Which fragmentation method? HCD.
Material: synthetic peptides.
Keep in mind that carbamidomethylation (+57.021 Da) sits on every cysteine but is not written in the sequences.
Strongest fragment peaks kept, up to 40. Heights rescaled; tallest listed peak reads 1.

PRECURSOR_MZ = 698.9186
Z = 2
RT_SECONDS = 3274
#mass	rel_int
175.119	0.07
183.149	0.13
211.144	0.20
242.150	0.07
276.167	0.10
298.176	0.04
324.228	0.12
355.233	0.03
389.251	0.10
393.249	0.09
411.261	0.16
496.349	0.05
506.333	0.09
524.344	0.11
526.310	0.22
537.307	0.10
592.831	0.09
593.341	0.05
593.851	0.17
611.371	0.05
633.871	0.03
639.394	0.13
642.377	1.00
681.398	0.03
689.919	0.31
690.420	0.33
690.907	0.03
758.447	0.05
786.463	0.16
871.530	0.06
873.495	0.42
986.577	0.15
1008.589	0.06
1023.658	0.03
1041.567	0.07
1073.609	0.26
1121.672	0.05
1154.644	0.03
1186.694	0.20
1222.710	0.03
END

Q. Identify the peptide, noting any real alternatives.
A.
- LPLSLSFLHLTR	confident, 99%

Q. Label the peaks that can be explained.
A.
y11++	642.377
y7	873.495
prec-H2O++ iso1	690.420
prec-H2O++	689.919
y9	1073.609
y4	526.310
b2	211.144
y10	1186.694
y10++	593.851
y6	786.463
b4	411.261
y8	986.577
a2	183.149
y5	639.394
b3	324.228
b5	524.344
y2	276.167
y9++	537.307
y3	389.251
b5-H2O	506.333
b4-H2O	393.249
y1	175.119
b9	1008.589
b8	871.530
b10	1121.672
a5	496.349
b6	611.371
b7	758.447
internal PLS	298.176
b11	1222.710